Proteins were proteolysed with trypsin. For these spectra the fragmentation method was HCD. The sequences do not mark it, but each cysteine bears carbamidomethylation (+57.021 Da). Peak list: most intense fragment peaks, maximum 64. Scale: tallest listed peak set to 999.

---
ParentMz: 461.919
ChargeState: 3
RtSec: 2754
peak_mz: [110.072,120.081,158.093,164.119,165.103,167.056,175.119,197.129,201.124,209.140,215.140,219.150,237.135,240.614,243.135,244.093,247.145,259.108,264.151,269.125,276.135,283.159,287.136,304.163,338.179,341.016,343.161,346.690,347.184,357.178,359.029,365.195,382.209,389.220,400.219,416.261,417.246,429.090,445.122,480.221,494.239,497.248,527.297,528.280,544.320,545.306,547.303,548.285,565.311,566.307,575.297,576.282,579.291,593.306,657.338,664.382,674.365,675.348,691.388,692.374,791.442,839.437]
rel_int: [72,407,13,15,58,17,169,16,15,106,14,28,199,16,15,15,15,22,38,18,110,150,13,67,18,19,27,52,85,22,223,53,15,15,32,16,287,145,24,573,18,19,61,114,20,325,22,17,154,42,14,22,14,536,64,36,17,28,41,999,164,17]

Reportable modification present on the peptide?
Yes. Present: deamidation on Q10.

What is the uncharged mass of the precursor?
Evaluating 3 × (m/z − 1.00728) gives 1382.735 Da.

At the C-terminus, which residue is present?
R, arginine.

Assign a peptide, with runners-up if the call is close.
HVQDIVFQLQ[Deamidated]R
Probability: 0.99
Close rivals: -

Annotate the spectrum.
110.072 imm. H; 120.081 imm. F; 158.093 y_1-17; 175.119 y_1; 209.140 a_2; 215.140 int. LQ[Deamidated]-28; 219.150 int. VF-28; 237.135 b_2; 240.614 b_4^2; 243.135 int. LQ[Deamidated]; 244.093 int. QD; 247.145 int. VF; 276.135 int. FQ; 287.136 y_2-17; 304.163 y_2; 338.179 b_6-17^2; 343.161 int. VQD; 346.690 b_6^2; 347.184 b_3-18; 357.178 int. QDI; 365.195 b_3; 389.220 int. FQL; 400.219 y_3-17; 417.246 y_3; 480.221 b_4; 527.297 y_4-18; 528.280 y_4-17; 545.306 y_4; 565.311 y_9-18^2; 575.297 b_5-18; 576.282 b_5-17; 593.306 b_5; 664.382 a_6; 674.365 b_6-18; 675.348 b_6-17; 692.374 b_6; 791.442 y_6; 839.437 b_7

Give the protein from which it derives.
PRKCA-binding protein (PICK1, Q9NRD5), residues 326 to 336.

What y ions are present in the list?
y1, y2, y3, y4 and y6.

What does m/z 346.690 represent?
Peak m/z 346.690 -> b_6^2: the first 6 residues (HVQDIV), charge 2+.